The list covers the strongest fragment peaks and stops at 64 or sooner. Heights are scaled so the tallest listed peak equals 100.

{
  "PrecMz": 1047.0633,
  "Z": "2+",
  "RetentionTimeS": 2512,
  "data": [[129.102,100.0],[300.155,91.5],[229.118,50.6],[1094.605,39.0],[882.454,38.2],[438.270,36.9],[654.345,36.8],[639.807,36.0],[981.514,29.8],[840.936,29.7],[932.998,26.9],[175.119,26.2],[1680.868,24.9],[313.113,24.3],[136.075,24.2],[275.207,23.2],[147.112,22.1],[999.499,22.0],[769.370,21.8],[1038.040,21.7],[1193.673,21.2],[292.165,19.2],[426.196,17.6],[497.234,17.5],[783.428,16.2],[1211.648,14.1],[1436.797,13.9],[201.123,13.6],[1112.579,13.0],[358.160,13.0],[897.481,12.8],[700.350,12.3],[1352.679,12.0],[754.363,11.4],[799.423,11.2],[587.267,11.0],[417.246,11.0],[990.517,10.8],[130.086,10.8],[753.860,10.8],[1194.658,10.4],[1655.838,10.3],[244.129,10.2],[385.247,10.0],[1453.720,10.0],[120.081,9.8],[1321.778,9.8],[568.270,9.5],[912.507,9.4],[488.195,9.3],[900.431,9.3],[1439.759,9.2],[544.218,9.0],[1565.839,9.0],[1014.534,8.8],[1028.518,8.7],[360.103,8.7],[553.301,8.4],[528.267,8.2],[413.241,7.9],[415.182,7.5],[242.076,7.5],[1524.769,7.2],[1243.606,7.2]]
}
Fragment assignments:
m/z 147.112: y1 +K
m/z 275.207: y2 +K
m/z 438.270: y3 +Y
m/z 553.301: y4 +D
m/z 654.345: y5 +T
m/z 769.370: y6 +D
m/z 882.454: y7 +L
m/z 981.514: y8 +V
m/z 1094.605: y9 +L
m/z 1193.673: y10 +V
m/z 1321.778: y11 +K
m/z 1436.797: y12 +N(+0.98)
m/z 1565.839: y13 +E
m/z 783.428: y13^2
m/z 1680.868: y14 +N(+0.98)
m/z 840.936: y14^2
m/z 897.481: y15^2 +L
m/z 932.998: y16^2 +A
m/z 990.517: y17^2 +D
m/z 229.118: b2 +ID
m/z 300.155: b3 +A
m/z 413.241: b4 +L
m/z 528.267: b5 +N(+0.98)
m/z 900.431: b8 +EN(+0.98)K
m/z 999.499: b9 +V
m/z 1112.579: b10 +L
m/z 1211.648: b11 +V
m/z 1439.759: b13 +LD
m/z 1655.838: b15 +TD
m/z 129.102: y1-H2O
m/z 130.086: y1-NH3
m/z 201.123: a2
m/z 1038.040: precursor-H2O^2
m/z 244.129: int. N(+0.98)K
m/z 292.165: int. YK
m/z 358.160: int. LN(+0.98)E
m/z 360.103: int. N(+0.98)EN(+0.98)
m/z 415.182: int. DALN(+0.98)
m/z 488.195: int. N(+0.98)EN(+0.98)K
m/z 136.075: imm(Y)
Match: IDALN(+0.98)EN(+0.98)KVLVLDTDYKK (confidence 99%)
Modified residues: deamidation on N5 and deamidation on N7
Molecular formula: C93H153N21O33
Cleavages seen: 17 of 17
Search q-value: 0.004
From protein: Beta-lactoglobulin (LGB, P02754)
Residues: 100-117
Taxon: Bos taurus
Precursor neutral mass: 2092.112 Da
Order not shown by the fragments: none

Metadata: The sample was sourced from Homo sapiens. Conditions of this sample: material: dental calculus; extract: EDTA demineralization, FASP tryptic digest. The proteins underwent trypsin digestion. The instrument in this experiment was Q Exactive HF.